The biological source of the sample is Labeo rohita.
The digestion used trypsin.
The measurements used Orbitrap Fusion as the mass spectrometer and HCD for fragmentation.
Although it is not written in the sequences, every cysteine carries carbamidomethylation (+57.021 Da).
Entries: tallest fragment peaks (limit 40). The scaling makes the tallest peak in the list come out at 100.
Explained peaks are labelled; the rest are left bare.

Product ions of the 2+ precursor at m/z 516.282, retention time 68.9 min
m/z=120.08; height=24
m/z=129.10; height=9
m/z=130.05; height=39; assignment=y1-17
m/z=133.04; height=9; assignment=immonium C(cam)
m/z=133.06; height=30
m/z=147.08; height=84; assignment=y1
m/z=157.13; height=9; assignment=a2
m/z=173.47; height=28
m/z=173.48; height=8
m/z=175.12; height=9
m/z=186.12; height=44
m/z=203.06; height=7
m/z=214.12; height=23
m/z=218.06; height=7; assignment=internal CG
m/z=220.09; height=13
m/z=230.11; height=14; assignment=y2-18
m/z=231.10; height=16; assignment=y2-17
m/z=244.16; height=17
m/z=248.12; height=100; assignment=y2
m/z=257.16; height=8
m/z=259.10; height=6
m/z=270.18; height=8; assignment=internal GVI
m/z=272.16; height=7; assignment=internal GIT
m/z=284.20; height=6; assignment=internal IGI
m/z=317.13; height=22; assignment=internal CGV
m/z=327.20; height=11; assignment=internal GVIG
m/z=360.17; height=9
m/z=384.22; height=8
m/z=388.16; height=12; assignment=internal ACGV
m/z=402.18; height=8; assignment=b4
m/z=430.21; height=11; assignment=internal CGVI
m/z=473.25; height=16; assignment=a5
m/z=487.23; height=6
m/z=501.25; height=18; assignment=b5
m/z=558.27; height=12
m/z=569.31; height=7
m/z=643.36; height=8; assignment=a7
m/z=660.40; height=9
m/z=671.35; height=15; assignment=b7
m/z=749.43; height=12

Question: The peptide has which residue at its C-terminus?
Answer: Q (glutamine).

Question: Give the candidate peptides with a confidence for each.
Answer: LACGVIGITQ (99%)

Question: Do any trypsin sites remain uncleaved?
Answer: Zero.

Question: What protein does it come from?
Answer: Superoxide dismutase [Cu-Zn] (ROHU_012139, A0A498LF02), residues 145 to 154.

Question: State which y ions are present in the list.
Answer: y1 and y2.

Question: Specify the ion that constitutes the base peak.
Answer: The peak at m/z 248.12 is assigned to y2, which represents the last 2 residues (TQ), charge 1+.